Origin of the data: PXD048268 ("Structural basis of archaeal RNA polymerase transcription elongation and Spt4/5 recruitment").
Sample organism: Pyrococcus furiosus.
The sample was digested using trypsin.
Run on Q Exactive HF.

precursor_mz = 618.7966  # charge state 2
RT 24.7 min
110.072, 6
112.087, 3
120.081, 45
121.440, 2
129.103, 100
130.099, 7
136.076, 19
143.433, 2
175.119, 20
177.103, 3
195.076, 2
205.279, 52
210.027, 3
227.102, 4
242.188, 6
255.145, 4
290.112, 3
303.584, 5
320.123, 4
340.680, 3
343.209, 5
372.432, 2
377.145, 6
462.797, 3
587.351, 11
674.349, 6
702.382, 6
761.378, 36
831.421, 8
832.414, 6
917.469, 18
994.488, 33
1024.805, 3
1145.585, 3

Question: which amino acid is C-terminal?
Arginine (R).

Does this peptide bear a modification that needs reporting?
None.

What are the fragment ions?
175.119 -> y1 +R, 343.209 -> y3 +AP, 674.349 -> y6 +TTE, 761.378 -> y7 +S, 917.469 -> y9 +GV, 320.123 -> b3 +DGF, 377.145 -> b4 +G, 255.145 -> y2-NH3, 112.087 -> Imm-R-NH3, 120.081 -> Imm-F

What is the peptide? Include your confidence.
* DGFGVSTTEAPR | 99%

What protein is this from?
Sulfhydrogenase 1 subunit alpha (hydA, E7FI44), residues 344 to 355.

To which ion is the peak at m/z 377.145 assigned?
The ion at m/z 377.145 is b4, corresponding to the first 4 residues (DGFG), charge 1+.